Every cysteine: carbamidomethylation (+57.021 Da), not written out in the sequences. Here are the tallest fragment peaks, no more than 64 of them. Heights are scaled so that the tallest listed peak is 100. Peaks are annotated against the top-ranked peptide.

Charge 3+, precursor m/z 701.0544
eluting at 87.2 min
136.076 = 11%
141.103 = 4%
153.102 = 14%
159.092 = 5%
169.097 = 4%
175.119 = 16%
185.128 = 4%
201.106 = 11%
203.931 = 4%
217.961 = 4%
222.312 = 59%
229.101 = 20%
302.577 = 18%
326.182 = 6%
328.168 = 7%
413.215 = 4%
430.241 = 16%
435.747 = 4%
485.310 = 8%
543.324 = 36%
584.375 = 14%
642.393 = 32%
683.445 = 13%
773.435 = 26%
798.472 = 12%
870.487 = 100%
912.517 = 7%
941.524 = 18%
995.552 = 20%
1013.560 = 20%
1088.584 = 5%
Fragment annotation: [(169.097, "b2-NH3"), (175.119, "y1"), (201.106, "internal-PM-CO"), (229.101, "internal-PM"), (326.182, "y3-NH3"), (328.168, "internal-PMV"), (413.215, "y4-NH3"), (430.241, "y4"), (435.747, "y8²⁺"), (485.310, "b5"), (543.324, "y5"), (584.375, "b6"), (642.393, "y6"), (683.445, "b7"), (773.435, "y7"), (798.472, "b8"), (870.487, "y8"), (912.517, "b9"), (941.524, "y9"), (995.552, "b10-H2O"), (1013.560, "b10"), (1088.584, "y10")]
Top hit: KGVTVVVDNTFAPMVLSPAR (prob. 0.99)
Modified residues: none
Chemical formula: C94H157N25O27S
Theoretical neutral mass: 2100.1401 Da
Backbone bonds with an ion: 13 of 19
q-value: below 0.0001

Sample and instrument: Organism of origin: Cajanus cajan. Sample conditions: material: leaf. The protease used was trypsin. Spectra were acquired on Q Exactive HF.